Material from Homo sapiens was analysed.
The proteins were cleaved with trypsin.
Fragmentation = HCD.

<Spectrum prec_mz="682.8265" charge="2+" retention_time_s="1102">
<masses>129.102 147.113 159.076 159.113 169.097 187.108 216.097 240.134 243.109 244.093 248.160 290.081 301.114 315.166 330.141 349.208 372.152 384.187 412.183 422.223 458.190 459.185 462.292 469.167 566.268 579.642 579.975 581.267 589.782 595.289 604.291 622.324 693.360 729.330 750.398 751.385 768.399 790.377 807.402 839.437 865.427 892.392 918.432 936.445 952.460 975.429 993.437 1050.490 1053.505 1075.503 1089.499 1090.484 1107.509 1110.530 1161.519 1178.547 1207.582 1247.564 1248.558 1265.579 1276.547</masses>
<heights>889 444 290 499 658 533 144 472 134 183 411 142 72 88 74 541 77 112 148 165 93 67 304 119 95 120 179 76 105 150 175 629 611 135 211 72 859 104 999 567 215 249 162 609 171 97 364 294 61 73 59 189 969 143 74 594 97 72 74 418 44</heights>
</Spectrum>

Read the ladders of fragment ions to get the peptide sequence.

Precursor m/z = 682.8265, charge = 2+, neutral mass = 1363.638 Da.

Here is the y series, read from the C-terminus and starting from water plus a proton (19.018):
y1 147.113: +128.095 = K
y2 248.160: +101.047 = T
y3 349.208: +101.048 = T
y4 462.292: +113.084 = L/I
y5 622.324: +160.032 = C(+57.02)
y6 693.360: +71.036 = A
y7 807.402: +114.042 = N
y8 936.445: +129.043 = E
y9 1050.490: +114.045 = N
y10 1107.509: +57.019 = G
y11 1178.547: +71.038 = A
y12 1265.579: +87.032 = S
What is left from the last y ion to MH+: 99.07 = V

b ladder, read from the N-terminal end, beginning with a proton (1.007):
b2 187.108: +186.101 = a mass that would fit S + V
b? 315.166: +128.058 = a mass that would fit Q, or A + G

VSAGNENAC(cam)LTTK, calculated mass 1363.640 Da, is the peptide that was matched. The ladders do not distinguish L from I.

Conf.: high, 99%
Annotated peaks: 129.102 y1-H2O, 147.113 y1, 159.076 int. SA, 159.113 a2, 169.097 b2-H2O, 187.108 b2, 216.097 int. SAG, 240.134 b3-H2O, 243.109 int. AGN, 244.093 int. NE, 248.160 y2, 301.114 int. GNE, 315.166 b4, 330.141 int. SAGN, 349.208 y3, 372.152 int. AGNE, 412.183 b5-NH3, 462.292 y4, 581.267 y11-NH3 2+, 589.782 y11 2+, 622.324 y5, 693.360 y6, 790.377 y7-NH3, 807.402 y7, 918.432 y8-H2O, 936.445 y8, 1050.490 y9, 1089.499 y10-H2O, 1090.484 y10-NH3, 1107.509 y10, 1161.519 y11-NH3, 1178.547 y11, 1247.564 y12-H2O, 1248.558 y12-NH3, 1265.579 y12